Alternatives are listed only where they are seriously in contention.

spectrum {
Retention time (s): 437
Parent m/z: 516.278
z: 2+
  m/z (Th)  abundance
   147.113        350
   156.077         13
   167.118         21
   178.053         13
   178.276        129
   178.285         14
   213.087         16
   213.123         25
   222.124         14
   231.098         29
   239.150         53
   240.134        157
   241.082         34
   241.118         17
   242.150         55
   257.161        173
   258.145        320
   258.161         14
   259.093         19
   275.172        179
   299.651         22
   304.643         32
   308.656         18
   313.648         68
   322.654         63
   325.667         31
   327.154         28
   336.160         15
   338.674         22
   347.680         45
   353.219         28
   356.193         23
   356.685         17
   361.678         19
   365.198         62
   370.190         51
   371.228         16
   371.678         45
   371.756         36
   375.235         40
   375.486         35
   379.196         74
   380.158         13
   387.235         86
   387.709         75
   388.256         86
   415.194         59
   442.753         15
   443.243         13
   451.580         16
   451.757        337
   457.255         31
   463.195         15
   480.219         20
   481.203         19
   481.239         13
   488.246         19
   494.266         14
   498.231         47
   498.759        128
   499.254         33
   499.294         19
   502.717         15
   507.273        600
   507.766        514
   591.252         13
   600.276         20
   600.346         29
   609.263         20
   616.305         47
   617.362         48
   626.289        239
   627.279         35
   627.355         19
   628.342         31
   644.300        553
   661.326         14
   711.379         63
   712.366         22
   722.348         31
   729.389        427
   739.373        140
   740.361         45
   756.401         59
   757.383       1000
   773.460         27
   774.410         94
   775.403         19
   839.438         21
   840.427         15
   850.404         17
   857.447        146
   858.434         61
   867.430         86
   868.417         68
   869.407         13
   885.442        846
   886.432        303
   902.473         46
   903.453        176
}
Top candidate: EERTQLQK (very strong, 99%)
Matched intensity: 73%; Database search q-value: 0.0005; Neutral mass: 1030.541 Da
Ion assignments: y1 at 147.113 | y2 at 275.172 | y3 at 388.256 | y5 at 617.362 | y6 at 773.460 | y6^2+ at 387.235 | y7^2+ at 451.757 | b2 at 259.093 | b3 at 415.194 | b5 at 644.300 | b5^2+ at 322.654 | b6 at 757.383 | b6^2+ at 379.196 | b7 at 885.442 | y2-H2O at 257.161 | y2-NH3 at 258.145 | y3-NH3 at 371.228 | y7-H2O^2+ at 442.753 | y7-NH3^2+ at 443.243 | b2-H2O at 241.082 | b4-H2O at 498.231 | b5-H2O at 626.289 | b5-NH3 at 627.279 | b5-H2O^2+ at 313.648 | b6-H2O at 739.373 | b6-NH3 at 740.361 | b6-H2O^2+ at 370.190 | b7-H2O at 867.430 | b7-NH3 at 868.417 | a2 at 231.098 | a5 at 616.305 | a6 at 729.389 | a7 at 857.447 | precursor-H2O^2+ at 507.273 | precursor-NH3^2+ at 507.766 | int. QL at 242.150

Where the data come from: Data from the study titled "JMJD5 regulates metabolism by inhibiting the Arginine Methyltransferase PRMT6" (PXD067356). Organisms in this study: Homo sapiens and Mus musculus. The sample: genotype: JMJD5 wild type. Digest: trypsin. Acquisition details: instrument Orbitrap Fusion Lumos, fragmentation HCD.